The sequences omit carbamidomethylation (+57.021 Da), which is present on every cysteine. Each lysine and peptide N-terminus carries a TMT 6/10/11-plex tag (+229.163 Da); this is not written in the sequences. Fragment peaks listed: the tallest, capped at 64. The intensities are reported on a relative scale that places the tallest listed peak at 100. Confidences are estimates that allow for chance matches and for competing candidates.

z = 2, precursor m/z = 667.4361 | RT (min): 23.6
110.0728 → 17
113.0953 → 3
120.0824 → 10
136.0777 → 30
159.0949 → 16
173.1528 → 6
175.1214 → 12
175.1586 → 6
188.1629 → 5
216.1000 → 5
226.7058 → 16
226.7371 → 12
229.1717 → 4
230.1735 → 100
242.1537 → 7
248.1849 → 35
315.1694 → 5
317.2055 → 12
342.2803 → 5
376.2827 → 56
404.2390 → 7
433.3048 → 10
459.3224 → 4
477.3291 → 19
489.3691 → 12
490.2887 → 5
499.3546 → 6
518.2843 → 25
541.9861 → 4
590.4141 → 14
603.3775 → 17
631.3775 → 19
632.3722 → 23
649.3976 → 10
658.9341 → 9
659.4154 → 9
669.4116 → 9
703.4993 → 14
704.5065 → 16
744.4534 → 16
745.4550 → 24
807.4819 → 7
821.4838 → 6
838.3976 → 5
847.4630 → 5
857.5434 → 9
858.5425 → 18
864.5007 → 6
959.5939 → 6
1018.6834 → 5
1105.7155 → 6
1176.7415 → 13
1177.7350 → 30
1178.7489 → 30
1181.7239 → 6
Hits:
* SSNILLTK (confidence 99%)
Modifications: only the fixed ones
Elemental formula: C54[13C]8H110N12[15N]2O17
Calculated monoisotopic mass: 1332.8382 Da
Precursor error: +14.5 ppm
Share of listed intensity explained: 36%
Measured neutral mass: 1332.858 Da
What each peak is: {"230.1735": "intact tag", "315.1694": "int. SNI", "317.2055": "b1", "376.2827": "y1", "404.2390": "b2", "459.3224": "y2-H2O", "477.3291": "y2", "490.2887": "a3", "518.2843": "b3", "590.4141": "y3", "703.4993": "y4", "744.4534": "b5", "857.5434": "b6"}

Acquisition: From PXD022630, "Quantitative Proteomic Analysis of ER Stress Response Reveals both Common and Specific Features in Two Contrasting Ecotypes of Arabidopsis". Species of origin: Arabidopsis thaliana. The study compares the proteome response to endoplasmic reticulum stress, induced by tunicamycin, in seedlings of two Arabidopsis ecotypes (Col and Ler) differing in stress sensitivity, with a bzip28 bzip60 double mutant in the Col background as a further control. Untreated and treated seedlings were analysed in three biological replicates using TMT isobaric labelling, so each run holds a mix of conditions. Conditions of this sample: material: whole seedlings. Enzyme used for proteolysis: trypsin. Fragmentation by HCD; spectra measured on Q Exactive.